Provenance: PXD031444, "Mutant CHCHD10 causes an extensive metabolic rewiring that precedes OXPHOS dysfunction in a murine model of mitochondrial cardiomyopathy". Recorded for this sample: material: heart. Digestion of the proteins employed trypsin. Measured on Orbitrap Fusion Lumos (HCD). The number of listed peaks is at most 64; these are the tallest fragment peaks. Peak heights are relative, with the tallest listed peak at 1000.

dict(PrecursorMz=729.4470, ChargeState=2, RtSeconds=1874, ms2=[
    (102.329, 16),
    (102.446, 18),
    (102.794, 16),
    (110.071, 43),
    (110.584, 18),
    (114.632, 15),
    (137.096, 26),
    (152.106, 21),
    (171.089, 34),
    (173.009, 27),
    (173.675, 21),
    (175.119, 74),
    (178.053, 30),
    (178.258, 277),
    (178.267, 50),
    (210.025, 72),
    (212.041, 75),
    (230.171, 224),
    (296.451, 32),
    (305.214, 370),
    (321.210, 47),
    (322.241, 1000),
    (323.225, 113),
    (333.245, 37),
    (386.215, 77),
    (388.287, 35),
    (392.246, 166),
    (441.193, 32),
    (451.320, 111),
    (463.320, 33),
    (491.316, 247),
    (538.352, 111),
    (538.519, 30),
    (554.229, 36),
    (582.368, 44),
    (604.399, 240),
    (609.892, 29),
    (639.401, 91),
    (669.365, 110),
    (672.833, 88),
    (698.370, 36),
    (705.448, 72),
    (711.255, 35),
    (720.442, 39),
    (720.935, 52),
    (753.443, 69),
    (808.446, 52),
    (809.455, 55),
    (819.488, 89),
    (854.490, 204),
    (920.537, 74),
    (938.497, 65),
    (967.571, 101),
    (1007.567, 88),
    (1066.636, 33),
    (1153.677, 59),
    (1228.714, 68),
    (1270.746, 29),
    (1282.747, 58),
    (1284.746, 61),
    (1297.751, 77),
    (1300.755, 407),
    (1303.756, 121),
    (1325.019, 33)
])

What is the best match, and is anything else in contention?
1. (+304.21)-SVITNTSK(+304.21) [99%]

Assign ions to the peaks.
305.214 = whole tag, 392.246 = b1, 451.320 = y1, 463.320 = a2, 491.316 = b2, 538.352 = y2, 604.399 = b3, 639.401 = y3, 705.448 = b4, 720.442 = precursor-H2O^2, 720.935 = precursor-NH3^2, 753.443 = y4, 819.488 = b5, 854.490 = y5, 920.537 = b6, 967.571 = y6, 1007.567 = b7, 1066.636 = y7

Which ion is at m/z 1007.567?
Ion b7 is the peak at m/z 1007.567: the first 7 residues (SVITNTS), charge 1+.

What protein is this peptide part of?
Dimethylaniline monooxygenase [N-oxide-forming] 2 (Fmo2, Q8K2I3), residues 57 to 64.

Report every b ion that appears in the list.
b1, b2, b3, b4, b5, b6 and b7.

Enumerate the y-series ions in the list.
y1, y2, y3, y4, y5, y6 and y7.